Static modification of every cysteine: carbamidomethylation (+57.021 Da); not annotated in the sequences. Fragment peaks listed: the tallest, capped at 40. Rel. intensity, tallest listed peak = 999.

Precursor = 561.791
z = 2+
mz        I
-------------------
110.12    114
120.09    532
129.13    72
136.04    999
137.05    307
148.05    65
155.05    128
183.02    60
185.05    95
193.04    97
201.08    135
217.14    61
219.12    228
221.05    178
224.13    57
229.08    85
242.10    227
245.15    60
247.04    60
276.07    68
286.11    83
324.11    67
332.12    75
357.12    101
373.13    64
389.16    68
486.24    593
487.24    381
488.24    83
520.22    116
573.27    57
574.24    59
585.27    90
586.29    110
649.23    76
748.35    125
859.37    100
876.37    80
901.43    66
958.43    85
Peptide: VFQVEYAMK[Label:13C(6)15N(2)] (99%)
Mods: a heavy SILAC label on K9 | Chemical formula: C46[13C]6H79N9[15N]2O14S | Calculated monoisotopic mass: 1121.5671 Da | Share of listed intensity explained: 48% | Bonds covered: 6 of 8 | Residues whose order the peaks leave open: V1-F2, Y6-A7
Ions assigned:
120.09  immonium F
136.04  immonium Y
155.05  y1
219.12  a2
229.08  b2-H2O
247.04  b2
286.11  y2
357.12  y3 or b3-H2O
520.22  y4
585.27  b5-H2O
586.29  b5-NH3
649.23  y5
748.35  y6
859.37  y7-NH3
876.37  y7

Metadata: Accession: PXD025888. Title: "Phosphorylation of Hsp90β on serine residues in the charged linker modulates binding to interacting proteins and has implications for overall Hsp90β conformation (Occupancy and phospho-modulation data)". Sample origin: Homo sapiens. The mass spectrometer used for acquisition was Orbitrap Fusion. Fragment m/z values are accurate only to about 0.5.